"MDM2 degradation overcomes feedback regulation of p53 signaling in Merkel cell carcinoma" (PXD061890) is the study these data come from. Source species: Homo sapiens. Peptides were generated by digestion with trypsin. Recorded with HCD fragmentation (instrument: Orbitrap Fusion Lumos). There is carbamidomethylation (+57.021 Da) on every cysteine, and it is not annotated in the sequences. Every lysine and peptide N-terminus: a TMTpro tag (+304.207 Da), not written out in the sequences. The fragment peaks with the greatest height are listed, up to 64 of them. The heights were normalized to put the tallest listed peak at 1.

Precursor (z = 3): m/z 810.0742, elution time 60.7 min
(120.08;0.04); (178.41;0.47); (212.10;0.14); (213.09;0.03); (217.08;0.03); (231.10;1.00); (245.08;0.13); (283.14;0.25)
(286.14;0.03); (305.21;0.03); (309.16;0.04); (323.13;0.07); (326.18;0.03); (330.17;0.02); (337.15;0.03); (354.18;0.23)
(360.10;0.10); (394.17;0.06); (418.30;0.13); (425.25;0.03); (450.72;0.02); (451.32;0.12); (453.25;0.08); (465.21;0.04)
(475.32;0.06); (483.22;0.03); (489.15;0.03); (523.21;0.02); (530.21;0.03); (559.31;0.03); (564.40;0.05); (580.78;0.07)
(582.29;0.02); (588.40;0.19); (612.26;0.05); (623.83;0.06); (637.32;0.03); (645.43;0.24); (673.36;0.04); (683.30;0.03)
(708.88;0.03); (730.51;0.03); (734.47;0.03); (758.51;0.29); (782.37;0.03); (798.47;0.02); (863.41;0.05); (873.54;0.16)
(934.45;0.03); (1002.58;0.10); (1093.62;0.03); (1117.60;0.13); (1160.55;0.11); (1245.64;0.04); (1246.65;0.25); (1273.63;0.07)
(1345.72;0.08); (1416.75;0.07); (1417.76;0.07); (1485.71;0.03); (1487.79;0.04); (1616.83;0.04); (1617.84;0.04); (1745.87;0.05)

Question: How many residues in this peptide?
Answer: 21 residues.

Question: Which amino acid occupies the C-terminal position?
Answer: D, aspartate.

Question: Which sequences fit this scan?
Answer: LGLGIDEDEVAAEEPNAAVPD
Match confidence: 0.99
Other possibilities: -

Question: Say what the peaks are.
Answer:
- 212.10: internal-PN
- 213.09: y2-H2O
- 217.08: internal-DE-CO
- 231.10: y2
- 245.08: internal-DE
- 283.14: internal-PNA
- 286.14: internal-GID
- 305.21: cleaved tag
- 330.17: y3
- 354.18: internal-PNAA
- 360.10: internal-DED
- 418.30: b1
- 453.25: internal-PNAAV
- 475.32: b2
- 489.15: internal-DEDE
- 588.40: b3
- 645.43: b4
- 730.51: a5
- 758.51: b5
- 873.54: b6
- 1002.58: b7
- 1117.60: b8
- 1246.65: b9
- 1345.72: b10
- 1416.75: b11
- 1417.76: b11 13C
- 1487.79: b12
- 1616.83: b13
- 1617.84: b13 13C
- 1745.87: b14

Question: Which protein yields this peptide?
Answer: Heat shock protein HSP 90-beta (HSP90AB1, P08238), residues 686 to 706.

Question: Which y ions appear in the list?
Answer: y2 and y3.